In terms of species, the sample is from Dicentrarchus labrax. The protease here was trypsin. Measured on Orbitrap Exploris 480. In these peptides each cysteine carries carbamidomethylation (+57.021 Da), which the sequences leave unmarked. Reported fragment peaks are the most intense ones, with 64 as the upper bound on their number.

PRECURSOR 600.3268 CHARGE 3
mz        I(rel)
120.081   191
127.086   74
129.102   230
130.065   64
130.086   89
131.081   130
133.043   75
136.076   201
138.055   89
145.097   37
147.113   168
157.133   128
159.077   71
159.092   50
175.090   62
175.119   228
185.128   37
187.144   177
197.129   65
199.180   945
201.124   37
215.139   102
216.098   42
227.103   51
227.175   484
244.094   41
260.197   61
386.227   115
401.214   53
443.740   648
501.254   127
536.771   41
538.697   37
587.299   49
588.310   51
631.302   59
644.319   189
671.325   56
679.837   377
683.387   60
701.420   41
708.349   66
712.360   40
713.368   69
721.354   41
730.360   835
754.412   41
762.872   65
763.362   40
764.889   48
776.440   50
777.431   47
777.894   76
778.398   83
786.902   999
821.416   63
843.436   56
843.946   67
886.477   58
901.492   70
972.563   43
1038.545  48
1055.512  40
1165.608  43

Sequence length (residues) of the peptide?
Residue count: 16.

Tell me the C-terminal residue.
Arginine, R.

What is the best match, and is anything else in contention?
LIITANTADDRITPER
Assignment confidence: 99%
Also possible: n/a

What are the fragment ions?
175.119,y1
401.214,y3
386.227,y6++
886.477,y7
443.740,y7++
501.254,y8++
536.771,y9++
587.299,y10++
644.319,y11++
679.837,y12++
730.360,y13++
786.902,y14++
843.436,y15++
227.175,b2
1055.512,y9-NH3
671.325,y12-NH3++
721.354,y13-H2O++
777.894,y14-H2O++
199.180,a2
187.144,internal IT-CO
197.129,internal IT-H2O
215.139,internal IT
216.098,internal NT
227.103,internal PE
778.398,y14-H2O++ M+1